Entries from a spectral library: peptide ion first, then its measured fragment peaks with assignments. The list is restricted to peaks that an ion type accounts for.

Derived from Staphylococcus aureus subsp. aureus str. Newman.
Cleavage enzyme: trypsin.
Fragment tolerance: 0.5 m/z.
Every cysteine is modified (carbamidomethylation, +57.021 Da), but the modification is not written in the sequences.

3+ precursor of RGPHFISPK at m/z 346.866
110.07 ... 114 = immonium H
120.06 ... 249 = immonium F
129.06 ... 253 = y1-H2O+ or a1+
147.09 ... 147 = y1+
214.17 ... 37 = b2+
224.67 ... 859 = b4++
244.24 ... 192 = y2+
296.28 ... 375 = y5++
298.26 ... 795 = b5++
311.22 ... 291 = b3+
331.26 ... 409 = y3+
340.85 ... 349 = parent-H2O+++
389.40 ... 799 = b7-H2O++
398.38 ... 973 = b7++
437.89 ... 134 = b8-H2O++
444.34 ... 557 = y4+
445.34 ... 133 = y4+ iso1
446.91 ... 429 = b8++
448.28 ... 999 = b4+
449.28 ... 224 = b4+ iso1
591.43 ... 753 = y5+
592.44 ... 145 = y5+ iso1
595.39 ... 98 = b5+
708.57 ... 55 = b6+
795.52 ... 70 = b7+
796.55 ... 35 = b7+ iso1
Chance of being right: 0.99

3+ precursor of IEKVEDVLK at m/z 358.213
147.14 ... 29 = y1+
215.10 ... 53 = a2+
260.30 ... 30 = y2+
352.08 ... 87 = y6++
415.84 ... 373 = y7++
471.39 ... 999 = y8-H2O++
474.33 ... 43 = y4+
480.39 ... 912 = y8++
603.51 ... 40 = y5+
702.45 ... 53 = y6+
703.46 ... 12 = y6+ iso1
714.45 ... 11 = b6+
Chance of being right: 0.99